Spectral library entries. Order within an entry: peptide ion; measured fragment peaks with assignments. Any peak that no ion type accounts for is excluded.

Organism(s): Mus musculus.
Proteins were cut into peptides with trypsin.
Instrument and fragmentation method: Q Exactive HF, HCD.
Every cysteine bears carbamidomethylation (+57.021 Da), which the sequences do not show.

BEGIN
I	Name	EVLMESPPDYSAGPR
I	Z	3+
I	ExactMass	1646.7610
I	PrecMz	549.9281
136.076 (70.9) [imm Y] 175.119 (94.8) [y1] 201.124 (89.5) [a2] 229.119 (36.7) [b2]
255.145 (23.8) [y2-NH3] 310.140 (48.9) [internal PPD] 312.167 (26.8) [y3-NH3] 324.192 (32.8) [b3-H2O]
329.194 (41.3) [y3] 400.231 (46.3) [y4] 487.263 (66.0) [y5] 650.327 (87.2) [y6]
765.353 (45.8) [y7] 862.406 (100.0) [y8]
END
Posterior probability: 99%

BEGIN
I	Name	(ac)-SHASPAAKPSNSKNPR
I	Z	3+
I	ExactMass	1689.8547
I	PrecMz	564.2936
110.072 (100.0) [imm H] 141.102 (8.6) [internal PA-CO] 157.097 (6.4) [internal SP-CO] 169.097 (18.5) [internal PA]
175.119 (6.8) [y1] 185.092 (8.4) [internal SP] 200.139 (12.5) [internal AK] 209.104 (10.4) [internal HA]
238.119 (6.5) [internal ASP-H2O] 239.114 (7.1) [a2] 240.134 (15.5) [internal PAA] 249.098 (24.7) [b2-H2O]
256.129 (13.9) [internal ASP] 267.109 (42.2) [b2] 272.172 (10.7) [y2] 327.167 (7.3) [internal ASPA]
338.146 (31.6) [b3] 386.214 (6.1) [y3] 407.167 (10.0) [b4-H2O] 425.179 (34.3) [b4]
593.269 (11.1) [b6] 601.343 (10.5) [y5] 715.385 (9.3) [y6] 802.416 (17.2) [y7]
881.459 (6.1) [y8-H2O] 882.447 (7.9) [y8-NH3] 899.471 (81.5) [y8]
END
Posterior probability: 99%

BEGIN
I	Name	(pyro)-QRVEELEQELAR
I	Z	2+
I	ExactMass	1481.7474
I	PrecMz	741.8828
158.093 (29.2) [y1-NH3] 175.119 (100.0) [y1] 268.141 (38.3) [b2] 350.183 (22.1) [b3-NH3]
359.240 (32.3) [y3] 616.342 (28.2) [y5] 858.468 (28.3) [y7] 867.420 (22.1) [b7]
987.512 (23.4) [y8] 1124.522 (24.9) [b9] 1215.621 (26.3) [y10]
END
Posterior probability: 99%

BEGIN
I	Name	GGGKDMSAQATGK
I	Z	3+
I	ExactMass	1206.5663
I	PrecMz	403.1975
129.103 (100.0) [y1-H2O] 130.087 (16.2) [y1-NH3] 147.113 (22.9) [y1] 186.124 (22.0) [y2-H2O]
204.135 (39.6) [y2] 305.182 (27.1) [y3] 358.209 (8.1) [y4-H2O] 376.220 (29.8) [y4]
415.194 (11.4) [b5] 487.252 (26.7) [y5-NH3] 504.278 (8.9) [y5] 546.235 (8.7) [b6]
575.316 (8.7) [y6] 615.257 (10.2) [b7-H2O] 633.267 (8.8) [b7]
END
Posterior probability: 99%